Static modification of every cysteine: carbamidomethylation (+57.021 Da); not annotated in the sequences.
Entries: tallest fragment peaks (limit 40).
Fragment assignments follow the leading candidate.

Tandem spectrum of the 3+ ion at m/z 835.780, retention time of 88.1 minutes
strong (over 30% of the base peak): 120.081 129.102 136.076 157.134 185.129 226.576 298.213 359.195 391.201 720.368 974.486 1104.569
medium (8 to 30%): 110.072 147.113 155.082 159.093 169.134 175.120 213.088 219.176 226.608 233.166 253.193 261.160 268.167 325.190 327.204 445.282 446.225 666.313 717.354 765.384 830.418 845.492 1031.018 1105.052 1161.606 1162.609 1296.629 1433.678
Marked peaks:
ion	m/z
y1	147.113
y3	359.195
y4	446.225
y6	666.313
y7	765.384
y12	1296.629
y13	1433.678
y13^2+	717.354
y15^2+	830.418
y19^2+	974.486
y20^2+	1031.018
y21^2+	1104.569
b2	185.129
b3	298.213
b4	445.282
y1-H2O	129.102
a2	157.134
internal PD	213.088
internal LF-CO	233.166
internal LF	261.160
immonium H	110.072
immonium F	120.081
immonium Y	136.076
Matches:
1. ALLFLGSGSIIHSMEAIVGYSPDK (0.99)
Calculated monoisotopic mass: 2504.2985 Da; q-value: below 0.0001; Precursor neutral mass: 2504.318 Da

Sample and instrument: Organism(s): Arabidopsis thaliana. Experimental condition: strain: Col-0; genotype: wild type; treatment: 15N metabolic labelling. Enzymatic digestion was performed using trypsin. Recorded with HCD fragmentation (instrument: Orbitrap Exploris 240).